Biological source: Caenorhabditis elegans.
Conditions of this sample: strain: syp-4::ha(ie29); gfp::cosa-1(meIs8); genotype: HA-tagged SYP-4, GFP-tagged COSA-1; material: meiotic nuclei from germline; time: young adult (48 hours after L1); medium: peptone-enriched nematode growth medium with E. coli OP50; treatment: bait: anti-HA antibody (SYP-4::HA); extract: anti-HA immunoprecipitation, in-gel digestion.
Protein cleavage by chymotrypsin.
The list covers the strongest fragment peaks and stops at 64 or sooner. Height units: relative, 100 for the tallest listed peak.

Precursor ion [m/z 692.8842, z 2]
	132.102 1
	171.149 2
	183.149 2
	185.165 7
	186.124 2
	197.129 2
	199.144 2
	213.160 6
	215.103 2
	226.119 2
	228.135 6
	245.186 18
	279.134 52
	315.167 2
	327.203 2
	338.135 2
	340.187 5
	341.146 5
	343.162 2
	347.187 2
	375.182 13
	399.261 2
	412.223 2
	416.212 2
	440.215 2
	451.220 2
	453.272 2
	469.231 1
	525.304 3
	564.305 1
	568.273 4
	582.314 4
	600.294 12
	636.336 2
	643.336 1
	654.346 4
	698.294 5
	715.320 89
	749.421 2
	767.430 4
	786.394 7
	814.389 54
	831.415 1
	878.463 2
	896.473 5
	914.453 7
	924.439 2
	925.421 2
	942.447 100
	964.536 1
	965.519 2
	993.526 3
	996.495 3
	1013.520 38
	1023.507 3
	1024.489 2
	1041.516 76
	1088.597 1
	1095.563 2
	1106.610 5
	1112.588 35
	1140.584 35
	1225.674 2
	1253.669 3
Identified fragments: 132.102 is y1, 245.186 is y2, 375.182 is b3, 600.294 is b5, 715.320 is b6, 814.389 is b7, 942.447 is b8, 1041.516 is b9, 1140.584 is b10, 1253.669 is b11, 698.294 is b6-NH3, 924.439 is b8-H2O, 925.421 is b8-NH3, 1023.507 is b9-H2O, 1024.489 is b9-NH3, 347.187 is a3, 786.394 is a7, 914.453 is a8, 1013.520 is a9, 1112.588 is a10, 1225.674 is a11, 171.149 is int VV-CO, 185.165 is int VL-CO, 199.144 is int VV, 213.160 is int VL, 215.103 is int DV, 226.119 is int PQ, 228.135 is int VQ, 327.203 is int VQV, 341.146 is int PQD, 343.162 is int QDV, 440.215 is int PQDV, 568.273 is int PQDVQ
Shortlist:
1. RSMPQDVQVVLL (prob. 99%)
Chemical formula: C60H105N17O18S; Bonds covered: 8 of 11; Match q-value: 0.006; Residues the ladder does not order: R1-M3, P4-Q5